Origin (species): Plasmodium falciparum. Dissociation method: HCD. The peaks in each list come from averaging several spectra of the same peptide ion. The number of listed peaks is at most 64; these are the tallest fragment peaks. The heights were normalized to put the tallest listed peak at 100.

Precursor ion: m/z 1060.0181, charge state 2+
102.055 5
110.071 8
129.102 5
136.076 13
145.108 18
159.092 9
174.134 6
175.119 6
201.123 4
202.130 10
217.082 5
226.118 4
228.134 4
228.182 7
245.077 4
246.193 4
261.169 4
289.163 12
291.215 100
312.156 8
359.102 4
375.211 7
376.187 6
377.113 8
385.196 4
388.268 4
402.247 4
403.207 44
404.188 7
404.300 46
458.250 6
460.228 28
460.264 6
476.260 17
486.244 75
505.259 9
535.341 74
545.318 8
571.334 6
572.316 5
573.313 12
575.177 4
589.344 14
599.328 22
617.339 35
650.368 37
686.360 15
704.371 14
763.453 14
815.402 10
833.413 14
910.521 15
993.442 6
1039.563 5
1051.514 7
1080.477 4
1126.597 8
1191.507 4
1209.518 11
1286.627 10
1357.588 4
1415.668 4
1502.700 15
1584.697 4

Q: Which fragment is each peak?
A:
m/z 291.215: y1
m/z 404.300: y2
m/z 535.341: y3
m/z 650.368: y4
m/z 763.453: y5
m/z 910.521: y6
m/z 1039.563: y7
m/z 1126.597: y8
m/z 1286.627: y9
m/z 1415.668: y10
m/z 1502.700: y11
m/z 202.130: b1
m/z 289.163: b2
m/z 403.207: b3
m/z 617.339: b5
m/z 704.371: b6
m/z 833.413: b7
m/z 993.442: b8
m/z 1080.477: b9
m/z 1209.518: b10
m/z 1584.697: b13
m/z 385.196: b3-H2O
m/z 486.244: b4-H2O
m/z 599.328: b5-H2O
m/z 686.360: b6-H2O
m/z 815.402: b7-H2O
m/z 1191.507: b10-H2O
m/z 174.134: a1
m/z 261.169: a2
m/z 375.211: a3
m/z 589.344: a5
m/z 1051.514: parent-NH3++
m/z 201.123: int IS
m/z 217.082: int SE
m/z 359.102: int SEC[Carbamidomethyl]-H2O
m/z 376.187: int FID
m/z 377.113: int SEC[Carbamidomethyl]
m/z 102.055: immonium E
m/z 145.108: tag ion

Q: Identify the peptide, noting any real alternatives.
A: [iTRAQ4plex]-GSNTISEC[Carbamidomethyl]SEFIDMLK[iTRAQ4plex] (confidence 99%)

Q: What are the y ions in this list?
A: y1, y2, y3, y4, y5, y6, y7, y8, y9, y10 and y11.

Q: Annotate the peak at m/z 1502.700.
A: At m/z 1502.700 the ion is y11, which denotes the last 11 residues (SECSEFIDMLK), charge 1+.